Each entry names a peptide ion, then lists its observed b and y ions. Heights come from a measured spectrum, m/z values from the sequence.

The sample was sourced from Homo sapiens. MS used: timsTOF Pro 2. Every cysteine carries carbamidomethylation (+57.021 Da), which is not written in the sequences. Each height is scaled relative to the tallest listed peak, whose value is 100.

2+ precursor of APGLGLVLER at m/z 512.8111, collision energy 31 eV
226.119 = 8 = b3
339.203 = 54 = b4
396.224 = 55 = b5
417.246 = 47 = y3
509.308 = 50 = b6
516.314 = 48 = y4
629.398 = 48 = y5
686.420 = 93 = y6
721.461 = 24 = b8
799.504 = 32 = y7
856.525 = 100 = y8
953.578 = 32 = y9

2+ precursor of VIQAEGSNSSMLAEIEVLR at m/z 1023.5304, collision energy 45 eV
341.218 = 84 = b3
412.255 = 64 = b4
516.314 = 79 = y4
629.398 = 90 = y5
758.441 = 46 = y6
799.394 = 43 = b8
829.478 = 100 = y7
886.427 = 60 = b9
942.562 = 48 = y8
1073.602 = 46 = y9
1104.499 = 33 = b11
1217.583 = 34 = b12
1247.666 = 73 = y11
1288.620 = 74 = b13
1361.709 = 72 = y12
1417.663 = 35 = b14
1448.741 = 48 = y13
1505.763 = 41 = y14
1634.805 = 68 = y15

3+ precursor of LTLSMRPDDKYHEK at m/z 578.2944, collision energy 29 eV
413.214 = 25 = y3
576.278 = 25 = y4
594.294 = 13 = y9^2
659.814 = 24 = y10^2
703.330 = 37 = y11^2
704.373 = 26 = y5
759.872 = 100 = y12^2
810.396 = 45 = y13^2
819.400 = 23 = y6
914.476 = 26 = b8

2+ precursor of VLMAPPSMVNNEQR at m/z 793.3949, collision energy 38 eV
344.200 = 79 = b3
415.237 = 98 = b4
512.290 = 59 = b5
660.306 = 83 = y5
759.374 = 67 = y6
827.415 = 23 = b8
890.415 = 100 = y7
1074.500 = 68 = y9
1171.552 = 63 = y10
1242.590 = 37 = y11

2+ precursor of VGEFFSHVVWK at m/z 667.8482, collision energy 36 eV
286.140 = 6 = b3
333.192 = 100 = y2
432.261 = 34 = y3
433.208 = 30 = b4
531.329 = 33 = y4
580.277 = 18 = b5
667.309 = 33 = b6
668.388 = 29 = y5
755.420 = 44 = y6
804.367 = 44 = b7
902.488 = 17 = y7
903.436 = 30 = b8
1002.504 = 23 = b9
1049.557 = 8 = y8
1178.599 = 24 = y9
1188.584 = 23 = b10
1235.621 = 16 = y10

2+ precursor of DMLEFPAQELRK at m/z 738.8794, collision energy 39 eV
247.075 = 5 = b2
360.159 = 29 = b3
416.298 = 9 = y3
489.201 = 43 = b4
545.341 = 46 = y4
636.270 = 19 = b5
673.399 = 29 = y5
744.436 = 34 = y6
841.489 = 100 = y7
988.557 = 32 = y8
1117.600 = 37 = y9
1174.545 = 21 = b10
1230.684 = 21 = y10

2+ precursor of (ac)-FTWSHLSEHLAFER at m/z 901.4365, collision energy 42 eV
522.267 = 100 = y4
635.351 = 37 = y5
772.410 = 47 = y6
901.420 = 89 = b7
901.453 = 30 = y7

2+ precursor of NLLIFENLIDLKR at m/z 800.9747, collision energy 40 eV
341.218 = 67 = b3
531.325 = 42 = y4
644.409 = 53 = y5
730.413 = 63 = b6
757.493 = 87 = y6
1000.579 = 67 = y8
1147.647 = 100 = y9
1260.731 = 66 = y10
1373.815 = 63 = y11

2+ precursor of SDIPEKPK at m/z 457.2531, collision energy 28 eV
316.150 = 95 = b3
501.303 = 22 = y4
598.356 = 100 = y5
670.341 = 68 = b6
711.440 = 35 = y6

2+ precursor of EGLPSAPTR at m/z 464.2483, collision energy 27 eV
444.257 = 44 = y4
531.289 = 99 = y5
628.341 = 45 = y6
652.330 = 100 = b7
741.425 = 82 = y7

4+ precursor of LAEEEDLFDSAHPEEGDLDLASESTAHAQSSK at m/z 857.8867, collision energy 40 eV
520.273 = 79 = y5
602.284 = 55 = y12^2
657.331 = 17 = y6
658.826 = 69 = y13^2
687.283 = 51 = b6
728.369 = 45 = y7
772.881 = 75 = y15^2
800.367 = 59 = b7
829.416 = 80 = y8
858.905 = 100 = y17^2
916.448 = 21 = y9
923.427 = 50 = y18^2
947.436 = 54 = b8
1036.474 = 94 = y20^2
1045.491 = 50 = y10
1056.948 = 47 = b19^2
1062.463 = 31 = b9
1132.523 = 71 = y11
1203.560 = 14 = y12
1357.591 = 6 = b12
1544.755 = 15 = y15